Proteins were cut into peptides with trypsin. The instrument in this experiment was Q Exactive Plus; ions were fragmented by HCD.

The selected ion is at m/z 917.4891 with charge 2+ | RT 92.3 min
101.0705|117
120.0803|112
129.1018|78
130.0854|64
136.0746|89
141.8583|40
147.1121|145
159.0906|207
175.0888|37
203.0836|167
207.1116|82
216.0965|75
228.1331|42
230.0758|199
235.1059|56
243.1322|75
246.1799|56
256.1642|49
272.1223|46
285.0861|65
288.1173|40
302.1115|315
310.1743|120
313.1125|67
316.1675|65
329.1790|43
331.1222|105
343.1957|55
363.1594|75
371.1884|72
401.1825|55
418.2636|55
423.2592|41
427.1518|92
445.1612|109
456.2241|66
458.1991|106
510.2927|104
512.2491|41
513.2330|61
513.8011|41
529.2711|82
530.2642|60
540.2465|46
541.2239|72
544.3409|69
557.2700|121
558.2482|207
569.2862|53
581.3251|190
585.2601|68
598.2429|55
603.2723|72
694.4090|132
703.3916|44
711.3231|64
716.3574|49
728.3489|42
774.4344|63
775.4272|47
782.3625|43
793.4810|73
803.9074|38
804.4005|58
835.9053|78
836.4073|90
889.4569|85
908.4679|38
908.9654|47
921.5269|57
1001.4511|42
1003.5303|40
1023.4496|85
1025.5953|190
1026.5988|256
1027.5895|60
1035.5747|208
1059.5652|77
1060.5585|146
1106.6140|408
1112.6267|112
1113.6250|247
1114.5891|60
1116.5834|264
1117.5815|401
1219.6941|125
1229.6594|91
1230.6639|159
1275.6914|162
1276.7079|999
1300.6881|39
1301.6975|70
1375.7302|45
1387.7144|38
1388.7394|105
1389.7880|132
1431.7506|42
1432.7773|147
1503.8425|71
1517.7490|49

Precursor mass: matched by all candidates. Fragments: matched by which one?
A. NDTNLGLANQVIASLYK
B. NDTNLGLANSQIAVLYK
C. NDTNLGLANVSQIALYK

It is A, NDTNLGLANQVIASLYK. b and y ion matches: 19 for A, 15 for B and 15 for C.

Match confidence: near certain
Fragment annotation: 101.0705: immonium Q | 129.1018: y1-H2O | 130.0854: y1-NH3 | 136.0746: immonium Y | 147.1121: y1 | 230.0758: b2 | 310.1743: y2 | 313.1125: b3-H2O | 329.1790: int(TNL) | 331.1222: b3 | 423.2592: y3 | 427.1518: b4-H2O | 445.1612: b4 | 510.2927: y4 | 541.2239: b5-NH3 | 558.2482: b5 | 581.3251: y5 | 598.2429: b6-NH3 | 694.4090: y6 | 711.3231: b7-NH3 | 728.3489: b7 | 782.3625: b8-NH3 | 793.4810: y7 | 908.4679: precursor-H2O^2+ | 908.9654: precursor-NH3^2+ | 921.5269: y8 | 1035.5747: y9 | 1106.6140: y10 | 1219.6941: y11 | 1276.7079: y12 | 1389.7880: y13 | 1503.8425: y14